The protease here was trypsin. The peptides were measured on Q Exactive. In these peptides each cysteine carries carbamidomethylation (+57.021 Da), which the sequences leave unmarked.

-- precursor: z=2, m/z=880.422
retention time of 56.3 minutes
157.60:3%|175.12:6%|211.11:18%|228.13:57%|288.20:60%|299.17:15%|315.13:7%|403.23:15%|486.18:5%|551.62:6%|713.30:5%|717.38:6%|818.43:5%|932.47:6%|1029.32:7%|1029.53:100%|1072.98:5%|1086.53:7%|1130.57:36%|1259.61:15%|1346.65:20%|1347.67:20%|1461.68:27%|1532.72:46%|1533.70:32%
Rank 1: VQADSETPNTTNVDLR
ID confidence: near certain, 99%
Modifications: none | Molecular formula: C71H118N22O30 | Explained intensity: 88% | Bonds covered: 12 of 15 | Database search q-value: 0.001
Peak identities: 175.12 (y1 +R); 288.20 (y2 +L); 403.23 (y3 +D); 717.38 (y6 +TNV); 818.43 (y7 +T); 932.47 (y8 +N); 1029.53 (y9 +P); 1130.57 (y10 +T); 1259.61 (y11 +E); 1346.65 (y12 +S); 1461.68 (y13 +D); 1532.72 (y14 +A); 228.13 (b2 +VQ); 299.17 (b3 +A); 211.11 (b2-NH3); 713.30 (b7-H2O); 315.13 (int QAD); 1347.67 (y12 M+1)